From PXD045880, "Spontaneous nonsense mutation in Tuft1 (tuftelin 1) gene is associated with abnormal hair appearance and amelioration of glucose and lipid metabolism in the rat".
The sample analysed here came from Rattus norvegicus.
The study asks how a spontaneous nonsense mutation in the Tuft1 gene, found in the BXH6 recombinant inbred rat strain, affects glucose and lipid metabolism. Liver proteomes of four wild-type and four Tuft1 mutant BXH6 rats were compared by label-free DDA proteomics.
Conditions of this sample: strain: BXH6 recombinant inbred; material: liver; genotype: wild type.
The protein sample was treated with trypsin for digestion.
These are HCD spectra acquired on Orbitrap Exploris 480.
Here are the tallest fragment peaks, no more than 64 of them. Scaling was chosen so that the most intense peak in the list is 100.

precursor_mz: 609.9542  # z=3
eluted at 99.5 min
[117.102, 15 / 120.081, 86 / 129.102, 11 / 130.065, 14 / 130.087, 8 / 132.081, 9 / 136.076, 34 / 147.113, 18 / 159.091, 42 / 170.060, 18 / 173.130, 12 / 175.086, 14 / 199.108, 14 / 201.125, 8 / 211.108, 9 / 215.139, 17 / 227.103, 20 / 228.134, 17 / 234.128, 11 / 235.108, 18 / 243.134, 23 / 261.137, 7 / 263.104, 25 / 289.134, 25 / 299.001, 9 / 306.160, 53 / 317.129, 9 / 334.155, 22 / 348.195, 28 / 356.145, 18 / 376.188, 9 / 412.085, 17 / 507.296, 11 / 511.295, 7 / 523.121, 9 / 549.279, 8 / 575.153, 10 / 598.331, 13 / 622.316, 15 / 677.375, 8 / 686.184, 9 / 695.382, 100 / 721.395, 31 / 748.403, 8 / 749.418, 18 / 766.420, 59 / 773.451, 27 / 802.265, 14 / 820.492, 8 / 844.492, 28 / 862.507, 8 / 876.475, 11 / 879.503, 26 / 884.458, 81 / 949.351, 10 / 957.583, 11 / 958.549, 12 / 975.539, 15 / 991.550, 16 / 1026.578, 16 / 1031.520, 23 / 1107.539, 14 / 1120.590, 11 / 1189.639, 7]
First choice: VQC[Methylthio]C[Methylthio]LYFIAPSGHGLK, near certain
Mods: methylthio (MMTS) blocking on C3 and methylthio (MMTS) blocking on C4
Chemical formula: C81H126N20O20S4
Calculated mass: 1826.8340 Da
Precursor error: +3.7 ppm
Matched intensity: 38%
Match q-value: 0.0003
Peak identities:
[117.102, 15 <unknown> / 120.081, 86 <F immonium> / 129.102, 11 <y1-H2O> / 130.065, 14 <unknown> / 130.087, 8 <y1-NH3> / 132.081, 9 <unknown> / 136.076, 34 <Y immonium> / 147.113, 18 <y1> / 159.091, 42 <unknown> / 170.060, 18 <unknown> / 173.130, 12 <unknown> / 175.086, 14 <unknown> / 199.108, 14 <unknown> / 201.125, 8 <unknown> / 211.108, 9 <b2-NH3> / 215.139, 17 <unknown> / 227.103, 20 <unknown> / 228.134, 17 <b2> / 234.128, 11 <unknown> / 235.108, 18 <unknown> / 243.134, 23 <unknown> / 261.137, 7 <unknown> / 263.104, 25 <unknown> / 289.134, 25 <unknown> / 299.001, 9 <unknown> / 306.160, 53 <unknown> / 317.129, 9 <unknown> / 334.155, 22 <unknown> / 348.195, 28 <y7++> / 356.145, 18 <unknown> / 376.188, 9 <unknown> / 412.085, 17 <internal-C[Methylthio]C[Methylthio]L> / 507.296, 11 <unknown> / 511.295, 7 <y5> / 523.121, 9 <unknown> / 549.279, 8 <internal-PSGHGL> / 575.153, 10 <unknown> / 598.331, 13 <y6> / 622.316, 15 <unknown> / 677.375, 8 <y7-H2O> / 686.184, 9 <unknown> / 695.382, 100 <y7> / 721.395, 31 <unknown> / 748.403, 8 <y8-H2O> / 749.418, 18 <unknown> / 766.420, 59 <y8> / 773.451, 27 <unknown> / 802.265, 14 <unknown> / 820.492, 8 <unknown> / 844.492, 28 <unknown> / 862.507, 8 <unknown> / 876.475, 11 <unknown> / 879.503, 26 <y9> / 884.458, 81 <unknown> / 949.351, 10 <b7> / 957.583, 11 <unknown> / 958.549, 12 <unknown> / 975.539, 15 <unknown> / 991.550, 16 <unknown> / 1026.578, 16 <y10> / 1031.520, 23 <unknown> / 1107.539, 14 <unknown> / 1120.590, 11 <unknown> / 1189.639, 7 <y11>]